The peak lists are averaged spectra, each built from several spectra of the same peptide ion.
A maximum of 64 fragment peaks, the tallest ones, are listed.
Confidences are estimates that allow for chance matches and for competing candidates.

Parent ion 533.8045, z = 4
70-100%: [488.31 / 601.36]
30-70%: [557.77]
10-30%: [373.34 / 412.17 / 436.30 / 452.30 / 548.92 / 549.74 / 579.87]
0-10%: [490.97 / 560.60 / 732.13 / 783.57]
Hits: {"[+304.2054]-DFK[+304.2054]DFAQAIDVVR": "99%"}
PTMs: an iTRAQ 8-plex tag on the N-terminus and an iTRAQ 8-plex tag on K3
Molecular formula: C83[13C]14H154N24[15N]2O27
Calculated mass: 2131.1887 Da
Matched intensity: 69%
Backbone bonds with an ion: 5 of 12
From protein: Presequence protease 1, chloroplastic/mitochondrial (PREP1, Q9LJL3)
Location: 1037-1049
Residues the ladder does not order: D1-D4, A6-A8, V11-R13
Peak annotations: 601.36 -> y5 | 488.31 -> y4 | 557.77 -> b4^2+ | 373.34 -> y3 | 436.30 -> y8^2+

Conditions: Species sampled: Arabidopsis thaliana. Fragment ions were generated by CID. Low-resolution MS/MS; allow 0.5 m/z on fragment masses.